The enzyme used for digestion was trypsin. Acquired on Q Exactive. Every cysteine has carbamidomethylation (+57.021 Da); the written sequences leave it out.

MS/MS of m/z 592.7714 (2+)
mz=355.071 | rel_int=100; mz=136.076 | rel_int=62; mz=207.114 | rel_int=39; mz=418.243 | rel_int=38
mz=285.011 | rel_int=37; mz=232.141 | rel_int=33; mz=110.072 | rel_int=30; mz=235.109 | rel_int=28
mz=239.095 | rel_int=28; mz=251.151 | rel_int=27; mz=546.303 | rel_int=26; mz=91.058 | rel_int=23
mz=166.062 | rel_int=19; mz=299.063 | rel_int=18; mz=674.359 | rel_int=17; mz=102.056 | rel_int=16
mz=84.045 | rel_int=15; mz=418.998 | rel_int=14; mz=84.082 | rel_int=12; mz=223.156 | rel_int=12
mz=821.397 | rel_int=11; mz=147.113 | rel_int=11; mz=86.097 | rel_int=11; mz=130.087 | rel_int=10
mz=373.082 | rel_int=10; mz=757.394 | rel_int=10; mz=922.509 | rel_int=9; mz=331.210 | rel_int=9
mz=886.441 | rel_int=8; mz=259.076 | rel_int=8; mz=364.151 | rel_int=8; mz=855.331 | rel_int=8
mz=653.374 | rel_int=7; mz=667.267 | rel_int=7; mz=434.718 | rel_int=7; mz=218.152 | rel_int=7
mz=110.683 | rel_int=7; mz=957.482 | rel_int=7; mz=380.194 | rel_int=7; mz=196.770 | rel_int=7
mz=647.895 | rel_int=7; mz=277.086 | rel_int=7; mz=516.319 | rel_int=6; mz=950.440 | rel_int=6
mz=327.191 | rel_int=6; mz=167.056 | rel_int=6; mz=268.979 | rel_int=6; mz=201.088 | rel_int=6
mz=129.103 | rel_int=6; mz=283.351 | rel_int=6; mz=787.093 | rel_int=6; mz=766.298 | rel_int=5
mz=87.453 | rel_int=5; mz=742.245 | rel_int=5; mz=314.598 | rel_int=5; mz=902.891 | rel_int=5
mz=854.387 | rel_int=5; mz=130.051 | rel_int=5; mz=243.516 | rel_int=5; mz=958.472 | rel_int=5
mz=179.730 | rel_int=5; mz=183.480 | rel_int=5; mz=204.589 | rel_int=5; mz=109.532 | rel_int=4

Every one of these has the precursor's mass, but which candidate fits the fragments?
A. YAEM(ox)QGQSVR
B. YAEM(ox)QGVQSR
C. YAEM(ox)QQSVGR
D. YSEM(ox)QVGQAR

C - YAEM(ox)QQSVGR.

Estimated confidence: 99%
Fragment annotation:
84.045 imm(E-H2O)
102.056 imm(E)
136.076 imm(Y)
207.114 a2
232.141 y2
235.109 b2
331.210 y3
364.151 b3
418.243 y4
546.303 y5
674.359 y6
757.394 y7-CH4SO
821.397 y7
886.441 y8-CH4SO
950.440 y8
957.482 y9-CH4SO